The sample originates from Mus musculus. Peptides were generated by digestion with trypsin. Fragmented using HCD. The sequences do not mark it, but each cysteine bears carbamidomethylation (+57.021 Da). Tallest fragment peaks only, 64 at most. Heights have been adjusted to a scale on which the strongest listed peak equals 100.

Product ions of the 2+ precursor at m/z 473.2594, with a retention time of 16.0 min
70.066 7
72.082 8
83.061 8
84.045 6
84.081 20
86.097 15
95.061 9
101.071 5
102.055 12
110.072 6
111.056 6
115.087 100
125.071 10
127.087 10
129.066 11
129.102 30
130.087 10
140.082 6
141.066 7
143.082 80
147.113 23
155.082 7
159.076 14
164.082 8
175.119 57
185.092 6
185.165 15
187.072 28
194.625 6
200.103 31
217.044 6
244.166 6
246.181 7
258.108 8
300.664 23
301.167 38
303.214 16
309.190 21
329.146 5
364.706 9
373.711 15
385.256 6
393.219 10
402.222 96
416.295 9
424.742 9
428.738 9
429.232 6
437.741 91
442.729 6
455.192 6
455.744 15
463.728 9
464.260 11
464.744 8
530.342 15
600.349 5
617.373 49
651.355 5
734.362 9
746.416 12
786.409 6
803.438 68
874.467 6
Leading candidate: AAGESNLKR, 0.99
Mods: none | Molecular formula: C38H68N14O14 | Explained intensity: 73% | Backbone bonds with an ion: 8 of 8 | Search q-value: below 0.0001 | Protein: Aldehyde dehydrogenase X, mitochondrial (Aldh1b1, Q9CZS1) | Protein positions: 275-283 | Organism: Mus musculus | Observed mass: 944.504 Da
Peak identities: 115.087 [a2] | 402.222 [y7(2+)] | 437.741 [y8(2+)] | 143.082 [b2] | 803.438 [y7] | 175.119 [y1] | 617.373 [y5] | 200.103 [b3] | 187.072 [internal GE] | 309.190 [y5(2+)] | 84.081 [immonium K-NH3] | 303.214 [y2] | 86.097 [immonium L/I] | 530.342 [y4] | 373.711 [y6(2+)] | 159.076 [internal GE-CO] | 102.055 [immonium E] | 746.416 [y6] | 129.066 [internal AG] | 125.071 [b2-H2O] | 393.219 [y7-H2O(2+)] | 364.706 [y6-H2O(2+)] | 428.738 [y8-H2O(2+)] | 416.295 [y3] | 258.108 [internal AGE] | 464.744 [precursor-NH3(2+)] | 84.045 [immonium E-H2O] | 786.409 [y7-NH3] | 429.232 [y8-NH3(2+)] | 874.467 [y8] | 101.071 [internal AG-CO] | 600.349 [y5-NH3] | 329.146 [b4]